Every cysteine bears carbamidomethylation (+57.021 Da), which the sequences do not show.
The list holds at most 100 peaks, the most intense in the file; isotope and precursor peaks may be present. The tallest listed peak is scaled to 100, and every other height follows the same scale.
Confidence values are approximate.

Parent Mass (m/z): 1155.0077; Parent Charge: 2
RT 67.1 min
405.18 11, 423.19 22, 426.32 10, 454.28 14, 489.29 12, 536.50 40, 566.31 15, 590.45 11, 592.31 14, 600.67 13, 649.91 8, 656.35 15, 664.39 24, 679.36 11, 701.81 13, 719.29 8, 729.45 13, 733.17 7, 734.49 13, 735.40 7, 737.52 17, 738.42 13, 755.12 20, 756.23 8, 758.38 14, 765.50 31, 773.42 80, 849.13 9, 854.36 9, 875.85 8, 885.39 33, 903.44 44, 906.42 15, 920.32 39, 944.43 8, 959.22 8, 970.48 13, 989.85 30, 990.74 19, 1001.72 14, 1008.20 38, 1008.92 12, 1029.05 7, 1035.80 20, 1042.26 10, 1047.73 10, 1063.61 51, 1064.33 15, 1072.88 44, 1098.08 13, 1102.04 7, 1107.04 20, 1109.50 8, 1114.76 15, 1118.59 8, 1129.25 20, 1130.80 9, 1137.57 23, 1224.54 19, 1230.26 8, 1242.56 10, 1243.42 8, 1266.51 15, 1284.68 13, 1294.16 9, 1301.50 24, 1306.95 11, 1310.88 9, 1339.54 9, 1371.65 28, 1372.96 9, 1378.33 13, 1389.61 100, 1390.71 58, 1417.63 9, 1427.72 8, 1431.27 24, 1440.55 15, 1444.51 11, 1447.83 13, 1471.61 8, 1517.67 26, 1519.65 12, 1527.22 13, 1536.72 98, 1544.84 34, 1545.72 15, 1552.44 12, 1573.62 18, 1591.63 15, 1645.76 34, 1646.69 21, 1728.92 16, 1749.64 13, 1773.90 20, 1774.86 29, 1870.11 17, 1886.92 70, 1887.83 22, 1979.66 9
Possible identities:
  AGAEGSSNVFSM[Oxidation]FDQTQIQEF | 90%
PTMs: oxidation on M12
Chemical formula: C99H145N25O37S
Calculated monoisotopic mass: 2307.9954 Da
Error: +2.4 ppm
Explained intensity: 45%
Cleavages seen: 8 of 20
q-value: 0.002
Protein's organism: Mus musculus
Measured neutral mass: 2308.001 Da
Cleavage: one end was not made by the enzyme
Order taken from the database: A1-S7, N8-V9, S11-F13, D14-Q15, Q19-F21
Peak annotations: 405.18 y3-H2O, 423.19 y3, 536.50 y4, 656.35 b8-H2O, 664.39 y5, 765.50 y6, 773.42 b9, 903.44 b10-NH3, 920.32 b10, 1137.57 b12-NH3 or y9-H2O, 1284.68 y10-H2O or b13-NH3, 1301.50 b13, 1371.65 y11-H2O, 1389.61 y11, 1390.71 y11 13C, 1519.65 y12-NH3, 1536.72 y12, 1544.84 b15, 1545.72 b15 13C, 1645.76 b16, 1646.69 b16 13C, 1749.64 y14, 1773.90 b17, 1886.92 b18, 1887.83 b18 13C

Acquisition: The sample comes from Mus musculus. Sample conditions: treatment: pulsed SILAC heavy lysine diet. The proteins had been digested by trypsin. Fragmentation used: CID. Expect fragment mass errors of up to 0.5 m/z.